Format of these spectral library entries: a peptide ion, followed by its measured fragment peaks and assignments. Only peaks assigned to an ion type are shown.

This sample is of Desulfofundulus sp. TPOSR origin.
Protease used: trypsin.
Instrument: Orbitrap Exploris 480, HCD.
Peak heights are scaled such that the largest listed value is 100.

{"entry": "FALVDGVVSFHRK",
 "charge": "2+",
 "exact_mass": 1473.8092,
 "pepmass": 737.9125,
 "mz_values": [110.072, 120.081, 129.103, 185.129, 185.165, 191.118, 213.161, 219.113, 303.216, 328.187, 332.198, 403.272, 431.268, 440.276, 465.272, 522.785, 546.289, 572.318, 587.349, 603.315, 628.862, 629.363, 664.381, 674.375, 729.409, 773.445, 872.525, 929.533, 1044.562, 1143.628, 1256.712],
 "intensity_values": [7, 28, 17, 7, 20, 25, 9, 92, 8, 10, 69, 9, 8, 9, 13, 7, 9, 18, 10, 9, 24, 34, 13, 50, 7, 55, 14, 57, 100, 48, 15],
 "annotation": ["Imm-H", "Imm-F", "y_1-18", "int AL", "int LV-28", "a_2", "int LV", "b_2", "y_2", "int LVD", "b_3", "a_4", "b_4", "y_3", "y_8^2", "y_9^2", "b_5", "y_10^2", "y_4", "b_6", "y_11^2", "y_11^2+i", "y_12^2", "y_5", "precursor-17^2", "y_6", "y_7", "y_8", "y_9", "y_10", "y_11"]}
Probability: 0.99

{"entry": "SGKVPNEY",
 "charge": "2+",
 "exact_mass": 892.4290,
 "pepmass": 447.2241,
 "mz_values": [102.055, 117.067, 136.076, 145.062, 182.082, 212.105, 273.158, 293.114, 341.148, 354.215, 372.226, 522.223, 566.300, 583.322, 684.369, 694.358, 695.344, 712.366],
 "intensity_values": [41, 8, 85, 12, 99, 15, 29, 42, 23, 20, 100, 24, 9, 29, 11, 9, 10, 32],
 "annotation": ["Imm-E", "a_2", "Imm-Y", "b_2", "y_1", "int PN", "b_3", "y_2-18", "int PNE", "b_4-18", "b_4", "y_4", "b_6-17", "b_6", "a_7", "b_7-18", "b_7-17", "b_7"]}
Probability: 0.98

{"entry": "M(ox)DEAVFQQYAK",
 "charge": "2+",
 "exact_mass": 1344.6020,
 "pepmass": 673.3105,
 "mz_values": [101.071, 102.056, 120.082, 129.103, 136.077, 147.114, 201.125, 218.152, 263.070, 328.116, 381.215, 392.115, 399.153, 463.149, 509.274, 637.333, 784.401, 883.465, 954.510, 1083.536],
 "intensity_values": [34, 14, 19, 83, 15, 25, 18, 13, 67, 15, 19, 55, 16, 38, 16, 20, 100, 55, 63, 34],
 "annotation": ["Imm-Q", "Imm-E", "Imm-F", "y_1-18", "Imm-Y", "y_1", "y_2-17", "y_2", "b_2", "b_3-64", "y_3", "b_3", "b_4-64", "b_4", "y_4", "y_5", "y_6", "y_7", "y_8", "y_9"]}
Probability: 0.99

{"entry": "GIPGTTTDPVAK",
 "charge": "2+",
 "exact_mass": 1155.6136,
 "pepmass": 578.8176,
 "mz_values": [127.088, 129.103, 143.119, 147.114, 155.082, 171.114, 218.151, 256.131, 414.273, 484.759, 493.764, 573.255, 630.352, 731.397, 832.446, 840.417, 889.469, 986.520],
 "intensity_values": [4, 10, 16, 7, 14, 6, 10, 7, 34, 35, 100, 19, 7, 14, 16, 4, 28, 15],
 "annotation": ["int PG-28", "y_1-18", "a_2", "y_1", "int PG", "b_2", "y_2", "int PGT", "y_4", "y_10-18^2", "y_10^2", "int PGTTTD", "y_6", "y_7", "y_8", "b_9", "y_9", "y_10"]}
Probability: 0.99